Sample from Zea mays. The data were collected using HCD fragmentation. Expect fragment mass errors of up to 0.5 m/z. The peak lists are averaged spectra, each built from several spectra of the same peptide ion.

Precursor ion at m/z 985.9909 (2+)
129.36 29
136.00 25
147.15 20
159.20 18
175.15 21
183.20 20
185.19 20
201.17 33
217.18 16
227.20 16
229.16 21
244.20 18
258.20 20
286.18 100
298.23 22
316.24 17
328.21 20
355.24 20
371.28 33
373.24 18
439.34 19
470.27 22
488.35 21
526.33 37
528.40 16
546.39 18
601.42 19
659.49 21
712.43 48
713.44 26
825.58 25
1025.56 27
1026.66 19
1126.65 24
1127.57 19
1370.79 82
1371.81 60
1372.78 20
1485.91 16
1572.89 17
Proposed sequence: LGDLSDPFTSLLWSYEK
Reliability: firm
Monoisotopic mass: 1969.9673 Da; Stretches of unproven order: L1-D3, P7-F8, S10-L11, Y15-E16
Fragment assignments:
- b3, 286.18
- y11, 1370.79
- y11 isotope, 1371.81
- y5, 712.43
- y4, 526.33
- a4, 371.28
- y8, 1025.56
- y5 isotope, 713.44
- y6, 825.58
- imm Y, 136.00
- y9, 1126.65
- a3 or y2-H2O, 258.20
- y1, 147.15
- y8 isotope, 1026.66
- y3, 439.34
- b6, 601.42
- y9 isotope, 1127.57
- imm W, 159.20
- y13, 1572.89
- y12, 1485.91